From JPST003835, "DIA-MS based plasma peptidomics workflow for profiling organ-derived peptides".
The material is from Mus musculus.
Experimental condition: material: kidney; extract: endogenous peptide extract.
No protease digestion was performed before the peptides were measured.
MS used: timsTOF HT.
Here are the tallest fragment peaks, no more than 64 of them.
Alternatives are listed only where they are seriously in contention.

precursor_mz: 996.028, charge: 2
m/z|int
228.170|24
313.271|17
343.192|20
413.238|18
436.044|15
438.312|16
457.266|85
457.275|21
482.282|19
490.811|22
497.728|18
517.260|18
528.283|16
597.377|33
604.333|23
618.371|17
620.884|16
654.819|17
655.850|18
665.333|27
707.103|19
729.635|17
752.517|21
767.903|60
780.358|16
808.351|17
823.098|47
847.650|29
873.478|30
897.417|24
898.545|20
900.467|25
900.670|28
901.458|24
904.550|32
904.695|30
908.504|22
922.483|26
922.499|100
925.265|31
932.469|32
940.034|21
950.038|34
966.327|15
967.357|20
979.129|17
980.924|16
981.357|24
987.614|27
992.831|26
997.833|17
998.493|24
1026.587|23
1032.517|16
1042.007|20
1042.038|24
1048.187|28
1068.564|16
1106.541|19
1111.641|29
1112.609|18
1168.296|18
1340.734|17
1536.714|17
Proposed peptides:
- [Acetyl]-SRELHDVDLAEVKPLVE, strong, 90%
Modifications: acetylation on the N-terminus | Molecular formula: C87H143N23O30 | Calculated mass: 1990.0371 Da | Intensity explained: 22% | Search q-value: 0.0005 | Organism: Mus musculus | Neutral mass: 1990.041 Da
What each peak is: int(LAEV) 413.24; y4 457.27; b8^2+ 497.73; b4 528.28; b5 665.33; b13^2+ 767.90; b6 780.36; b16^2+ 922.50; y10 1112.61